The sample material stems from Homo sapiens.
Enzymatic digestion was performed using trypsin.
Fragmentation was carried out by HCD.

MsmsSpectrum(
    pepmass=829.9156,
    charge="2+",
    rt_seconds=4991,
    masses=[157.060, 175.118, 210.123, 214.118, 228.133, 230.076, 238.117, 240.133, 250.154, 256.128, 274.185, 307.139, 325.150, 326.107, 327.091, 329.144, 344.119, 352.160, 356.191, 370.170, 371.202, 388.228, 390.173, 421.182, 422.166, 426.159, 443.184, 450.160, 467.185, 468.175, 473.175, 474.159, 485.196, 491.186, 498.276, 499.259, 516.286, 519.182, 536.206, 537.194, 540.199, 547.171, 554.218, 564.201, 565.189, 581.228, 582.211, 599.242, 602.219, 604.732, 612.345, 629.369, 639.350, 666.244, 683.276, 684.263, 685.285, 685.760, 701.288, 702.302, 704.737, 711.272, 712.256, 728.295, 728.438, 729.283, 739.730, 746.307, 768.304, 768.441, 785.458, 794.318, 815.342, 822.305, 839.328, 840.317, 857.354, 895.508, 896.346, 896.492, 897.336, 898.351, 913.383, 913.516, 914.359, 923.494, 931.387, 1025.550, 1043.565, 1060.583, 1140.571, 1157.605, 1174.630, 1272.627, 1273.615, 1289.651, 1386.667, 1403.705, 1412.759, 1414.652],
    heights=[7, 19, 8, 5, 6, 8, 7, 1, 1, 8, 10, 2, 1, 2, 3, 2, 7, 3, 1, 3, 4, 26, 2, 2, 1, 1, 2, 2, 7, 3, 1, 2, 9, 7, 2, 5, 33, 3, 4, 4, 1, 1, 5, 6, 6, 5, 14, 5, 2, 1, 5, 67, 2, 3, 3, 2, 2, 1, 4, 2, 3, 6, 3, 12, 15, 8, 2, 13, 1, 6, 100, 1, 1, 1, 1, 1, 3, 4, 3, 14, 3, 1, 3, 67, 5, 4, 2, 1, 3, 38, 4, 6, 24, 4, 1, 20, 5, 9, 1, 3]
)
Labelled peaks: [(175.12, "y1"), (274.19, "y2"), (388.23, "y3"), (516.29, "y4"), (629.37, "y5"), (728.44, "y6"), (785.46, "y7"), (913.52, "y8"), (1060.58, "y9"), (1174.63, "y10"), (1289.65, "y11"), (1403.71, "y12"), (157.06, "b2"), (256.13, "b3"), (370.17, "b4"), (485.20, "b5"), (599.24, "b6"), (746.31, "b7"), (931.39, "b9"), (371.20, "y3-NH3"), (498.28, "y4-H2O"), (499.26, "y4-NH3"), (612.35, "y5-NH3"), (896.49, "y8-NH3"), (1043.57, "y9-NH3"), (1157.61, "y10-NH3"), (1272.63, "y11-NH3"), (1386.67, "y12-NH3"), (238.12, "b3-H2O"), (352.16, "b4-H2O"), (467.19, "b5-H2O"), (581.23, "b6-H2O"), (582.21, "b6-NH3"), (728.30, "b7-H2O"), (729.28, "b7-NH3"), (913.38, "b9-H2O"), (914.36, "b9-NH3"), (228.13, "a3"), (214.12, "internal VN"), (230.08, "internal ND"), (329.14, "internal VND"), (344.12, "internal NDN"), (356.19, "internal LQN"), (390.17, "internal NFQ"), (443.18, "internal VNDN"), (491.19, "internal NDNF")]
Best hit: [+42.0106]-GGVNDNFQGVLQNVR 99%
Modified residues: acetylation on the N-terminus | Molecular formula: C70H111N23O24 | Theoretical neutral mass: 1657.8172 Da | Intensity explained: 82% | Bonds covered: 13 of 14 | Protein's organism: Homo sapiens | Neutral mass: 1657.817 Da